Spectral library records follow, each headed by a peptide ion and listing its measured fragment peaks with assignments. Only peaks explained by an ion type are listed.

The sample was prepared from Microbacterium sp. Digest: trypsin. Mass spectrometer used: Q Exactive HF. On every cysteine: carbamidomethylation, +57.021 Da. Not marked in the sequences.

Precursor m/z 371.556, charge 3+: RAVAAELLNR
84.045: 17 imm. E-H2O
86.097: 100 imm. L/I
102.055: 30 imm. E
157.110: 2 y1-H2O
158.094: 3 y1-NH3
175.119: 25 y1
201.088: 2 internal AE
272.137: 10 y2-NH3
289.162: 27 y2
299.221: 6 a3
327.217: 11 b3
385.222: 3 y3-NH3
398.251: 39 b4
402.246: 47 y3
441.292: 14 a5
469.290: 36 b5
515.329: 34 y4
570.336: 13 a6
598.331: 38 b6
644.379: 7 y5
711.419: 3 b7
Assignment confidence: very high, 99%